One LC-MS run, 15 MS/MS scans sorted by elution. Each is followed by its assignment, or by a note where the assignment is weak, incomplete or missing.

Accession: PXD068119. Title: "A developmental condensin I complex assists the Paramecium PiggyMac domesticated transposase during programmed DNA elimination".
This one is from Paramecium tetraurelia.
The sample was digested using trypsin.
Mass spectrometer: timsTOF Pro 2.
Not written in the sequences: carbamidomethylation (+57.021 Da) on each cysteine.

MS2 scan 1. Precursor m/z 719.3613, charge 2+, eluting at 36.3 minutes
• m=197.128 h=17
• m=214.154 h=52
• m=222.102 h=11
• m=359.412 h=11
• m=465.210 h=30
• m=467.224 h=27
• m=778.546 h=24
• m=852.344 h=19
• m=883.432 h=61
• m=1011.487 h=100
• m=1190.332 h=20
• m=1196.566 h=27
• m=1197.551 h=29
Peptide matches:
- QIGQGAYGVVCSAK 90%
Calculated mass: 1436.7082 Da
Marked peaks:
- y4, 465.21
- y8, 883.43
- y10 +GA, 1011.49
- y12 +GQ, 1196.57
- b5-NH3, 467.22
- a2, 214.15

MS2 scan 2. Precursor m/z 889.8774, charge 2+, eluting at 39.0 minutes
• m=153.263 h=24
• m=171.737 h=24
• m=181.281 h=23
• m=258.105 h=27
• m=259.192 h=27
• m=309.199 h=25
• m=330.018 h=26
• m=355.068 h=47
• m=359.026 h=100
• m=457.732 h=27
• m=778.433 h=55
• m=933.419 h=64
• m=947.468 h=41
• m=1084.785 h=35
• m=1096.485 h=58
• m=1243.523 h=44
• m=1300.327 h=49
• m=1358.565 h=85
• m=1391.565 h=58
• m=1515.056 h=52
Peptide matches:
- ADAYDFYEEENEKR 90%
Calculated mass: 1777.7431 Da
Marked peaks:
- y7, 933.42
- y8 +Y, 1096.49
- y10 +DF, 1358.57
- b3 +ADA, 258.11

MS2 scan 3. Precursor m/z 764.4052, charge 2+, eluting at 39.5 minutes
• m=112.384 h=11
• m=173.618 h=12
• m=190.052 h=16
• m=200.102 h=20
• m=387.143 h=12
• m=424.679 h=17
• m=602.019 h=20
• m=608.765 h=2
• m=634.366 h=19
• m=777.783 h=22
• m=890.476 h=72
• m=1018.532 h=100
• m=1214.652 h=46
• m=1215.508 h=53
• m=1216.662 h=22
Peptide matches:
- AQNPVQQQQFAIR 90%
Calculated mass: 1526.7954 Da
Protein match: Uncharacterized protein (GSPATT00013286001, A0D453)
Species: Paramecium tetraurelia
Marked peaks:
- y5, 634.37
- y7 +QQ, 890.48
- y8 +Q, 1018.53
- y10 +PV, 1214.65
- b2 +AQ, 200.10

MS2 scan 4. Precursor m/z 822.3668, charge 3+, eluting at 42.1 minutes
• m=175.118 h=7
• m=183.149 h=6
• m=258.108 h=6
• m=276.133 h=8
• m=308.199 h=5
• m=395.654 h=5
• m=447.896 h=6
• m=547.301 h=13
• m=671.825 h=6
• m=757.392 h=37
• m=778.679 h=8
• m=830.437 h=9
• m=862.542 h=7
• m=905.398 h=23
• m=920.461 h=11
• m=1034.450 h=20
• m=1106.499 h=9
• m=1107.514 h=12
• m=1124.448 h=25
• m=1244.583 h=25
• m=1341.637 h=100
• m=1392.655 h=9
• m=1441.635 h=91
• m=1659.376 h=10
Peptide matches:
- FQM[+15.9949]KEEEGEPPIEDNEPFQR 90%
Calculated mass: 2464.0853 Da
Protein match: KOW domain-containing protein (GSPATT00013468001, A0D4Q4)
Species: Paramecium tetraurelia
Marked peaks:
- y1 +R, 175.12
- y4 +PFQ, 547.30
- y7 +DNE, 905.40
- y8 +E, 1034.45
- y10 +PI, 1244.58
- y11 +P, 1341.64
- b2 +FQ, 276.13
- b9, 1124.45

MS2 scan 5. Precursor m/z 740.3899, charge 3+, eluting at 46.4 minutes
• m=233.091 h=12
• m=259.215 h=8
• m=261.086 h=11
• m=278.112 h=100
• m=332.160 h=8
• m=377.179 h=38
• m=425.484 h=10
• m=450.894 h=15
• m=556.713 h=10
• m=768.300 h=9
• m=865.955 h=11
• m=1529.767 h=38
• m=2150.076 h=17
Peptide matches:
- YNVISLPDNEKIQDDSKLK 60%
Marked peaks:
- y13, 1529.77
- b2 +YN, 278.11
- b3 +V, 377.18
- b2-NH3, 261.09

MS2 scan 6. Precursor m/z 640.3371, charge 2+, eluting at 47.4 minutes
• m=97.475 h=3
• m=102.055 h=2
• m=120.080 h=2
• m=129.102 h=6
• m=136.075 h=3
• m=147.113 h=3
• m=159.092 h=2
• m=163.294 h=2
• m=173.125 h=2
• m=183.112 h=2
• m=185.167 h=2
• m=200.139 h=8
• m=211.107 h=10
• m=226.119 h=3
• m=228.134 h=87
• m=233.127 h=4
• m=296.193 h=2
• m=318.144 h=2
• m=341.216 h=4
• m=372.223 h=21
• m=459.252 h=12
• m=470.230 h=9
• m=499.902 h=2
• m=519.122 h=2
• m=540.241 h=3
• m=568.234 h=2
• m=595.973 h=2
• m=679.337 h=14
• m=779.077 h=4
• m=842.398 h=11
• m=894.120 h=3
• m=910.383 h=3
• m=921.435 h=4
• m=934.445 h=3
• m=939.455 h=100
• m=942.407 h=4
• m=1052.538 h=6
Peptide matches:
- INIPYGYSPQK 99%
Calculated mass: 1278.6608 Da
Protein match: DUF4378 domain-containing protein (GSPATT00022773001, A0E2T4)
Species: Paramecium tetraurelia
Marked peaks:
- y1 +K, 147.11
- y3 +PQ, 372.22
- y4 +S, 459.25
- y6 +GY, 679.34
- y7 +Y, 842.40
- y8 +P, 939.46
- y8²⁺, 470.23
- y9 +I, 1052.54
- b2 +IN, 228.13
- b3 +I, 341.22
- y1-H2O, 129.10
- y8-H2O, 921.44
- b2-NH3, 211.11
- a2, 200.14
- int PQ, 226.12
- int PYG, 318.14
- int PYGYS, 568.23
- imm(Y), 136.08

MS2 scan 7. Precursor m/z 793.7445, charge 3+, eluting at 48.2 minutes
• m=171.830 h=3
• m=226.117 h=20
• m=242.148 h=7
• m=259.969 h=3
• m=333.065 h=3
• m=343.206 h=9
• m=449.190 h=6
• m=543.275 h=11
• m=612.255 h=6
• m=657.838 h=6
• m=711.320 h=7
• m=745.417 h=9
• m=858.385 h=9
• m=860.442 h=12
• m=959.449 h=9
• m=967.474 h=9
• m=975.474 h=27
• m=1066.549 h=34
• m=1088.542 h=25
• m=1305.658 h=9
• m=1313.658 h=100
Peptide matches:
- GIDKEPQAQVPQIDDSTTLPAR 90%
Calculated mass: 2378.2078 Da
Protein match: EF-hand domain-containing protein (GSPATT00028939001, A0BH87)
Species: Paramecium tetraurelia
Marked peaks:
- y3 +PAR, 343.21
- y7, 745.42
- y8 +D, 860.44
- y9 +D, 975.47
- y10 +I, 1088.54
- y12 +PQ, 1313.66
- b5, 543.28
- b9, 967.47
- b10 +V, 1066.55
- int PQ, 226.12
- int QI, 242.15

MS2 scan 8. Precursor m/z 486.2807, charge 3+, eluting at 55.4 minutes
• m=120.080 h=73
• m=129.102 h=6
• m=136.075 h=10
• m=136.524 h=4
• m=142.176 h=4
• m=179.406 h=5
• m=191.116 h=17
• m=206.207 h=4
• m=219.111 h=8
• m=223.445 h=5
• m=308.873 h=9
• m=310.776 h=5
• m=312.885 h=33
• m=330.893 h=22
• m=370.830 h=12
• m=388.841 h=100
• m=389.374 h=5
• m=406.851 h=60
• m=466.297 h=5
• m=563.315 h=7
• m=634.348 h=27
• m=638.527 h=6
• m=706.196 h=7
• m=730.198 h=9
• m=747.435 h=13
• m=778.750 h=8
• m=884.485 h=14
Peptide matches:
- FAILQHLASTSIR 90%
Calculated mass: 1455.8198 Da
Protein match: Importin N-terminal domain-containing protein (GSPATT00032536001, A0BVW7)
Species: Paramecium tetraurelia
Marked peaks:
- y5, 563.32
- y6 +A, 634.35
- y7 +L, 747.44
- y8 +H, 884.49
- b2 +FA, 219.11
- a2, 191.12
- imm(F), 120.08

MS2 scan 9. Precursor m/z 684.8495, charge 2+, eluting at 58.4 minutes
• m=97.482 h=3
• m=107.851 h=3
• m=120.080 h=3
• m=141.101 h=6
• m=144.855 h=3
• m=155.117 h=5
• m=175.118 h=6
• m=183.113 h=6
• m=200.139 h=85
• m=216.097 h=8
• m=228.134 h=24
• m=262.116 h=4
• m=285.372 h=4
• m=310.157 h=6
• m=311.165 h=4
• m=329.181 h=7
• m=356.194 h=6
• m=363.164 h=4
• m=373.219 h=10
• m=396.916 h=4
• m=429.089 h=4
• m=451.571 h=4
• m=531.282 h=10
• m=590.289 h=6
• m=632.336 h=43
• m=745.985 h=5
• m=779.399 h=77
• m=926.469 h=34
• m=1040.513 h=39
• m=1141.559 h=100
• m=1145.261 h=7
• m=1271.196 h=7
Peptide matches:
- NITNFFTSAPTR 99%
Calculated mass: 1367.6834 Da
Protein match: Uncharacterized protein (GSPATT00028825001, A0BGX3)
Species: Paramecium tetraurelia
Marked peaks:
- y1 +R, 175.12
- y3 +PT, 373.22
- y5 +SA, 531.28
- y6 +T, 632.34
- y7 +F, 779.40
- y8 +F, 926.47
- y9 +N, 1040.51
- y10 +T, 1141.56
- b2 +NI, 228.13
- b3 +T, 329.18
- b5 +NF, 590.29
- y3-NH3, 356.19
- a2, 200.14
- int TN, 216.10
- int NF, 262.12
- int TNF, 363.16
- imm(F), 120.08

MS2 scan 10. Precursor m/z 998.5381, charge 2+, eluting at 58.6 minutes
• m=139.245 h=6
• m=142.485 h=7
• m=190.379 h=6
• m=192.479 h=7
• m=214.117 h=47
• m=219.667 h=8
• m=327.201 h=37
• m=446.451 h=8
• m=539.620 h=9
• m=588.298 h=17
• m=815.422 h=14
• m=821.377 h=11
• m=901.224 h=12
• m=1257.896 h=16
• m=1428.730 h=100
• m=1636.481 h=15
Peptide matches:
- VNIIQPSNTTINLPETNK 90%
Calculated mass: 1995.0637 Da
Protein match: Chromo domain-containing protein (GSPATT00005139001, A0BPC3)
Species: Paramecium tetraurelia
Marked peaks:
- y5, 588.30
- y7 +NL, 815.42
- y13, 1428.73
- b2 +VN, 214.12
- b3 +I, 327.20

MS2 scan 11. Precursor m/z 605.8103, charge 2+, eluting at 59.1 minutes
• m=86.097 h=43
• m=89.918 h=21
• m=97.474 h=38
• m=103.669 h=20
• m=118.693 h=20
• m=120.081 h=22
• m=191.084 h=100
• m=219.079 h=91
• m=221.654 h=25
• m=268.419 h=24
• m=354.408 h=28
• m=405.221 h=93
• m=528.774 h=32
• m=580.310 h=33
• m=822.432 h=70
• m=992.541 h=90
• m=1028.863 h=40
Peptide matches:
- M[+15.9949]AGLEILEYR 90%
Calculated mass: 1209.6064 Da
Marked peaks:
- y4, 580.31
- y6 +EI, 822.43
- y8 +GL, 992.54
- b2 +M[+15.9949]A, 219.08
- a2, 191.08
- imm(L/I), 86.10

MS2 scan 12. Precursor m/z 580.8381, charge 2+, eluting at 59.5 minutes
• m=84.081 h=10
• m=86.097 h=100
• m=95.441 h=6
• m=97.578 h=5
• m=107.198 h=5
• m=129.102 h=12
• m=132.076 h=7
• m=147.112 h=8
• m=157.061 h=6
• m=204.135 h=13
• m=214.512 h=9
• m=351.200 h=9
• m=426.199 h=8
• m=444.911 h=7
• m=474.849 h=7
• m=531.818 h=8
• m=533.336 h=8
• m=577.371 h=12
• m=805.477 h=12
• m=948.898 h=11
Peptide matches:
- INQDIIIFGK 99%
Calculated mass: 1159.6601 Da
Marked peaks:
- y1 +K, 147.11
- y2 +G, 204.14
- y3 +F, 351.20
- y5 +II, 577.37
- y7 +DI, 805.48
- y1-H2O, 129.10
- imm(K-NH3), 84.08
- imm(L/I), 86.10

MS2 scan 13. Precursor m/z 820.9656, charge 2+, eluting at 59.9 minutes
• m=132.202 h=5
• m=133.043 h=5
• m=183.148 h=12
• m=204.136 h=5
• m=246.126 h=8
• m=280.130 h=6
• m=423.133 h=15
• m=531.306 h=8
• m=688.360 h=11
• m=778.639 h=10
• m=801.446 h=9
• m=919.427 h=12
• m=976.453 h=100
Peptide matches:
- IPLTSNTIIDQQLGK 60%
Marked peaks:
- y2 +GK, 204.14
- y6, 688.36
- y7 +I, 801.45
- a2, 183.15

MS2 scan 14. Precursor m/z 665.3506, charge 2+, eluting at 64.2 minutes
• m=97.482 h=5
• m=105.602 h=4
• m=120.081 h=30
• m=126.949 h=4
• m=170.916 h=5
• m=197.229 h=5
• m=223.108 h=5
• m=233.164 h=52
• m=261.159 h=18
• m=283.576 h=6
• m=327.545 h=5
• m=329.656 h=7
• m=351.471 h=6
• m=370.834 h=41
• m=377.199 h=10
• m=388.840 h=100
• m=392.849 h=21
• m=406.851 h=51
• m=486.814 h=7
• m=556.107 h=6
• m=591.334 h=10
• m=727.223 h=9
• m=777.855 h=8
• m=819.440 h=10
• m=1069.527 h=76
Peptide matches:
- IFSYIDTLTEK 90%
Calculated mass: 1328.6864 Da
Protein match: Uncharacterized protein (GSPATT00003183001, A0DYU8)
Species: Paramecium tetraurelia
Marked peaks:
- y3 +TEK, 377.20
- y5 +TL, 591.33
- y7 +ID, 819.44
- y9 +SY, 1069.53
- b2 +IF, 261.16
- a2, 233.16
- imm(F), 120.08

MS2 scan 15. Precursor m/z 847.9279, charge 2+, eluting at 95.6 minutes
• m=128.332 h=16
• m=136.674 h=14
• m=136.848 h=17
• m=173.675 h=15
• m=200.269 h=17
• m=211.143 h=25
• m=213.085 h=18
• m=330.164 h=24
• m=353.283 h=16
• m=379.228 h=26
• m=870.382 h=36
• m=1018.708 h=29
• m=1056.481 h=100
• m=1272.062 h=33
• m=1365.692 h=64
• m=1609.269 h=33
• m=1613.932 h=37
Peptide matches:
- [+42.0106]-TSVPLVSVFSADDSTK 60%
Marked peaks:
- y8, 870.38
- y10 +SV, 1056.48
- y13 +PLV, 1365.69
- b3 +[+42.0106]-TSV, 330.16
- b2-H2O, 213.09
- int PL, 211.14